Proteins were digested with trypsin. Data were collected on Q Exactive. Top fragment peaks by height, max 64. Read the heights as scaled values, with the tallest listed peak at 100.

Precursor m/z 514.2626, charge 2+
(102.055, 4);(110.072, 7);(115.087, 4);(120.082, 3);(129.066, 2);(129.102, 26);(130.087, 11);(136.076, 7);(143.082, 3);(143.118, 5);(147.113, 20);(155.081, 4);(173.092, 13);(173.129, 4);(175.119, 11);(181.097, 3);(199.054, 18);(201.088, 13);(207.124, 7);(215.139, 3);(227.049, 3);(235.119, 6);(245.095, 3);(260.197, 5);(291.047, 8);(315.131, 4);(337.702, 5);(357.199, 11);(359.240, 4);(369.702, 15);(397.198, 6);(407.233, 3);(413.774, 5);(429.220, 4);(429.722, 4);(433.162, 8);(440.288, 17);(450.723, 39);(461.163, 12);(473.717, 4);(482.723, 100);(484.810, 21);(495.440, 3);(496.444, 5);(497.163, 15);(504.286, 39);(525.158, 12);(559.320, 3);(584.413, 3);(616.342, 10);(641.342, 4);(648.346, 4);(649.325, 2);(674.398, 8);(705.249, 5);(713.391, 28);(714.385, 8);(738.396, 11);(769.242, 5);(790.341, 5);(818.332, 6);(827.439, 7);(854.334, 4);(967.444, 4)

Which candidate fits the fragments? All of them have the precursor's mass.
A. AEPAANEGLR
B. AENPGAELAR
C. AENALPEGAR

Answer: B
Matched b and y ion counts: 3 for A, 9 for B and 6 for C.

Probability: 99%
Explained peaks: 713.391 -> y7 | 173.092 -> a2 | 201.088 -> b2 | 175.119 -> y1 | 357.199 -> y7++ | 616.342 -> y6 | 827.439 -> y8 | 359.240 -> y3 | 102.055 -> Imm-E | 315.131 -> b3 | 559.320 -> y5